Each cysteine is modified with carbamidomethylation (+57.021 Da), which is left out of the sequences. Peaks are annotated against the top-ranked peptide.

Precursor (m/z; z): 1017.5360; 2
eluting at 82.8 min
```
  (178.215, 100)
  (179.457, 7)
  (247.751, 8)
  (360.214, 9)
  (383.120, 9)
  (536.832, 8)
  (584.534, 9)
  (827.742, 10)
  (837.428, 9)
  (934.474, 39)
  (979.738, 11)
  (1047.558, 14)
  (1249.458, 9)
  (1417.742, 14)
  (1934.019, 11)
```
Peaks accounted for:
- y5, 837.428
- y6, 934.474
- y7, 1047.558
- y10, 1417.742
Proposed peptide: LFADAVQELLPQYK(+114.04)ER (0.90)
Modified residues: a diglycine remnant of ubiquitin on K14
Mass error: -0.4 ppm
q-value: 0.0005
Protein match: DNA replication licensing factor MCM7 (MCM7, P33993)
Protein positions: 76-91
Measured neutral mass: 2033.057 Da

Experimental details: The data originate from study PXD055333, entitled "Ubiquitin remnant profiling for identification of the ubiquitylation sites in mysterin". The sample material stems from Homo sapiens. Experimental condition: strain: HEK293T; material: cells; genotype: mysterin RING finger and RZ finger mutant (H4014N/H4509A) overexpression; extract: K-ε-GG ubiquitin remnant peptide enrichment. The proteins had been digested by trypsin. For these measurements the instrument was Orbitrap Fusion Lumos and fragmentation was done by HCD.